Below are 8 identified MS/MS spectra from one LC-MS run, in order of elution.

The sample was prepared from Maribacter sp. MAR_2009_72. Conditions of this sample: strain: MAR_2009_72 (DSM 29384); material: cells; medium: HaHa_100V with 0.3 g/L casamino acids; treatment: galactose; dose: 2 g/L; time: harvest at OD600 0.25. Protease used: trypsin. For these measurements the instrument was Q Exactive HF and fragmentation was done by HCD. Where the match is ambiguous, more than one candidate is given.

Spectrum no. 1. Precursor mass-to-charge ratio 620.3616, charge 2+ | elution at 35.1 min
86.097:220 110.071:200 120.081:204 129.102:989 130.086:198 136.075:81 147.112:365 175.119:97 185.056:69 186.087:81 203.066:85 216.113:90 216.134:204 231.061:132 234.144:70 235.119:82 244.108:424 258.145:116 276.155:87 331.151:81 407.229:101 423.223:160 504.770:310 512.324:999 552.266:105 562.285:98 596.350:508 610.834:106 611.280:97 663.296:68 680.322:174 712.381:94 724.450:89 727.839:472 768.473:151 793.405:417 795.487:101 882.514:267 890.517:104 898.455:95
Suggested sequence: GWISAKPPLNR selected as M+1
How sure: 90%
Peak assignments:
- 175.119: y1
- 596.350: y5
- 724.450: y6
- 795.487: y7
- 882.514: y8
- 244.108: b2
- 216.113: a2
- 86.097: imm L/I

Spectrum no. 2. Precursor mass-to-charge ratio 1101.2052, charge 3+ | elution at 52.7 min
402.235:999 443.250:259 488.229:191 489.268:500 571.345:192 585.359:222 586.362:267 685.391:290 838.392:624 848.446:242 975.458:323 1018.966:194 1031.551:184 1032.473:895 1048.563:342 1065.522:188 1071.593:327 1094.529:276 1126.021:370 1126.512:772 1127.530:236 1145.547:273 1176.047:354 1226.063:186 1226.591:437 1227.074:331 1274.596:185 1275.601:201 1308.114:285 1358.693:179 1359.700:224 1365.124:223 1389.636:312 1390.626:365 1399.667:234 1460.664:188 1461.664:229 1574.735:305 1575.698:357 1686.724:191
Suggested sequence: LTLDKNYTVGGTGYLQN(deam)ADEIGHGYESPGTK selected as M+2
How sure: 90%
Peak assignments:
- 402.235: y4
- 489.268: y5
- 838.392: y8
- 975.458: y9
- 488.229: y9++
- 1032.473: y10
- 1145.547: y11
- 1274.596: y12
- 1389.636: y13
- 1460.664: y14
- 1575.698: y15
- 1018.966: y19++
- 1126.512: y22++
- 1176.047: y23++
- 1226.591: y24++
- 1308.114: y25++
- 1365.124: y26++
- 443.250: b4
- 571.345: b5
- 685.391: b6
- 848.446: b7
- 1048.563: b9
- 1127.530: y11-H2O
- 1686.724: y16-NH3
- 1031.551: b9-NH3
- 1094.529: p-H2O+++
- 1275.601: y12 13C
- 1461.664: y14 13C

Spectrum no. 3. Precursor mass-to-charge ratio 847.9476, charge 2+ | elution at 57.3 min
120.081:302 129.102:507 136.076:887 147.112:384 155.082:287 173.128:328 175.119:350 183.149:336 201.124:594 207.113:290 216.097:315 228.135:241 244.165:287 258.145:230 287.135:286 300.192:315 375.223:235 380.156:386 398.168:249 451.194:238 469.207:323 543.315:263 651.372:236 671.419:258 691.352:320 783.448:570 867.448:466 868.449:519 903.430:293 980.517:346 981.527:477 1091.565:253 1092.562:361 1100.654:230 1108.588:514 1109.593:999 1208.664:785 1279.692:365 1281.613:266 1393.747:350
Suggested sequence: GAATNAVQISEYLVEK selected as M+2
How sure: 85%
Peak assignments:
- 147.112: y1
- 375.223: y3
- 651.372: y5
- 867.448: y7
- 980.517: y8
- 1108.588: y9
- 129.102: y1-H2O
- 258.145: y2-H2O
- 1091.565: y9-NH3
- 398.168: b5-NH3
- 469.207: b6-NH3
- 287.135: internal ATN
- 136.076: imm Y
- 868.449: y7 13C
- 981.527: y8 13C
- 1092.562: y9-NH3 13C
- 1109.593: y9 13C

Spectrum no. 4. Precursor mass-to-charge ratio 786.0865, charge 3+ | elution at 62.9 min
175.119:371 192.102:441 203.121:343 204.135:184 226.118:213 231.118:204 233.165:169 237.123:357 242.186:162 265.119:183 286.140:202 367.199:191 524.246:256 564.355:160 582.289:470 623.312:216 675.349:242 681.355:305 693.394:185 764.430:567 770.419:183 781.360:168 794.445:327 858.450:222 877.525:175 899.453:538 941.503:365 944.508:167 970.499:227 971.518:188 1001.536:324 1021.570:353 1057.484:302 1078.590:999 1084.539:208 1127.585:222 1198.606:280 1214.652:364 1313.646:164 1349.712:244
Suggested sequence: NKNYALSGGTGTLGGSIAEYLIR selected as M+1
How sure: 85%
Peak assignments:
- 175.119: y1
- 564.355: y4
- 693.394: y5
- 764.430: y6
- 1021.570: y9
- 1078.590: y10
- 226.118: b2-NH3

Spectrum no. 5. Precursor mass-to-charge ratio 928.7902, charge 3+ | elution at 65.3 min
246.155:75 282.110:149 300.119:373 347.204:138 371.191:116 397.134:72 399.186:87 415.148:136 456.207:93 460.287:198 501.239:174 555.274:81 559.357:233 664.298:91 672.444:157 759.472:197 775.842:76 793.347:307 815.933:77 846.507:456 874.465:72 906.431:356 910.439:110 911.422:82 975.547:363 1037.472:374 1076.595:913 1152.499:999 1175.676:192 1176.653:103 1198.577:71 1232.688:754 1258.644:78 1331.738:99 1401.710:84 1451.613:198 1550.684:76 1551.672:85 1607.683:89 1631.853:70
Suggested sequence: NRETYEIMDPSDVGVTESSIVLTAR selected as M+2
How sure: 99%
Peak assignments:
- 246.155: y2
- 347.204: y3
- 460.287: y4
- 559.357: y5
- 672.444: y6
- 759.472: y7
- 846.507: y8
- 975.547: y9
- 1076.595: y10
- 1175.676: y11
- 1232.688: y12
- 1331.738: y13
- 815.933: y16++
- 501.239: b4
- 664.298: b5
- 793.347: b6
- 906.431: b7
- 1037.472: b8
- 1152.499: b9
- 1451.613: b12
- 1550.684: b13
- 775.842: b13++
- 1607.683: b14
- 282.110: internal DPS-H2O
- 300.119: internal DPS
- 371.191: internal DVGV
- 399.186: internal PSDV
- 415.148: internal DPSD
- 456.207: internal PSDVG
- 555.274: internal PSDVGV

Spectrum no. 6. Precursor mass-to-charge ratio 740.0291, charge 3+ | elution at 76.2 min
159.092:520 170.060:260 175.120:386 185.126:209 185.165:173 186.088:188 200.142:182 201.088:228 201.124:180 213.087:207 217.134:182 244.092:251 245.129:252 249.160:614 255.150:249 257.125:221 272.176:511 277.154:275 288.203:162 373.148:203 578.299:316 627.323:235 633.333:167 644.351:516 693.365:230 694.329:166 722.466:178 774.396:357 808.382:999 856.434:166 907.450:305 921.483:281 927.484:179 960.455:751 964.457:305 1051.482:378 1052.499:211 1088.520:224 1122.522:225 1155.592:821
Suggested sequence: IGAEISTFLYASGVNEENFR selected as M+1
How sure: 85%
Peak assignments:
- 175.120: y1
- 694.329: y5
- 964.457: y8
- 1051.482: y9
- 1122.522: y10
- 1052.499: y19++

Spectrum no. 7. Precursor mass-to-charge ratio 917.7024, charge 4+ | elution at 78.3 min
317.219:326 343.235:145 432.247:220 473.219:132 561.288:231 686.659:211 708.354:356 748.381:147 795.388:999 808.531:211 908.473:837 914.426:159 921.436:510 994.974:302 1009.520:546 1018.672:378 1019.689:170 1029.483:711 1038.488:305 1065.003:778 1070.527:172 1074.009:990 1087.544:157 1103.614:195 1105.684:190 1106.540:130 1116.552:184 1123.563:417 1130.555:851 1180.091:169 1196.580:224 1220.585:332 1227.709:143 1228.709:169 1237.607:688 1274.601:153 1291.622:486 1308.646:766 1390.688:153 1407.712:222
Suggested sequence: VMGNAFKPDMVAGHSLGEFSALVANNTLSFEDGLK selected as M+1
How sure: 99%
Peak assignments:
- 317.219: y3
- 432.247: y4
- 561.288: y5
- 708.354: y6
- 795.388: y7
- 908.473: y8
- 1009.520: y9
- 1123.563: y10
- 1237.607: y11
- 1308.646: y12
- 1407.712: y13
- 473.219: b5
- 748.381: b7
- 921.436: b18++
- 994.974: b19++
- 1038.488: b20++
- 1074.009: b21++
- 1130.555: b22++
- 1180.091: b23++
- 1220.585: y11-NH3
- 1291.622: y12-NH3
- 1390.688: y13-NH3
- 1029.483: b20-H2O++
- 1065.003: b21-H2O++

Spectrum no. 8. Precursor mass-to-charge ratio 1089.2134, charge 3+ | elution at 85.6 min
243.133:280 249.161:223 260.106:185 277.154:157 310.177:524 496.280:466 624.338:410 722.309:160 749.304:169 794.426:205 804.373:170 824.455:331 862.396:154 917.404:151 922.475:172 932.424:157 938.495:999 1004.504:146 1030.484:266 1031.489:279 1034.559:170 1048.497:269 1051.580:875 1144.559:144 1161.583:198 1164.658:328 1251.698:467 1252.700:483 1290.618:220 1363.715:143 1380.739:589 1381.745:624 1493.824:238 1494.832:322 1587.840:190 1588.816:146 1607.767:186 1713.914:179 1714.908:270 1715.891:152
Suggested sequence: LYQNDDLSVIEMQGYIESLINSIQSVYK selected as M+3
How sure: 95%
Peak assignments:
- 310.177: y2
- 496.280: y4
- 624.338: y5
- 824.455: y7
- 938.495: y8
- 1051.580: y9
- 1164.658: y10
- 1251.698: y11
- 1380.739: y12
- 1493.824: y13
- 1713.914: y15
- 277.154: b2
- 749.304: b6
- 862.396: b7
- 1048.497: b9
- 1161.583: b10
- 1290.618: b11
- 1034.559: y9-NH3
- 1363.715: y12-NH3
- 1030.484: b9-H2O
- 1144.559: b10-NH3
- 249.161: a2
- 243.133: internal IE
- 260.106: internal MQ
- 1031.489: b9-H2O 13C
- 1252.700: y11 13C
- 1381.745: y12 13C
- 1494.832: y13 13C
- 1714.908: y15 13C